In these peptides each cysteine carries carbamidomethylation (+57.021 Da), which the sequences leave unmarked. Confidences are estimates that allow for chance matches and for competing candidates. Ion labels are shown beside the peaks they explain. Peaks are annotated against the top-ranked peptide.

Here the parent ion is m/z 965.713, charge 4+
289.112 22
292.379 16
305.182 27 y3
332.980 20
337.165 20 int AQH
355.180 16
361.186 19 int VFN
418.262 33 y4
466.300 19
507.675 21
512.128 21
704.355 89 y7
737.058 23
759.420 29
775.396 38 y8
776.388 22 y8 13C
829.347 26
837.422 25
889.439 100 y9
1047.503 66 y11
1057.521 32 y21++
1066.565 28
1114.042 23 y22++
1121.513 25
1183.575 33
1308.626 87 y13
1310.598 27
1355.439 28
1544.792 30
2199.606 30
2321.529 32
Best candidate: [Gln->pyro-Glu]-QASITMGPSGDSGAATAFLDAALAQHVFNSANAGNDLSAK
Match probability: 0.90
Could also be: none in contention
PTMs: cyclisation to pyroglutamate on the N-terminus; Backbone bonds with an ion: 9 of 39; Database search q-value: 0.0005; Measured neutral mass: 3858.823 Da; Stretches of unproven order: Q1-F18, D20-V27, F28-N29, S30-A31, G34-D36, S38-K40

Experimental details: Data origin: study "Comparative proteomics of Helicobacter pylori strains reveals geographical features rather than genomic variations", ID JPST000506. Sample details: organism: Helicobacter pylori. The peptides result from digestion with trypsin.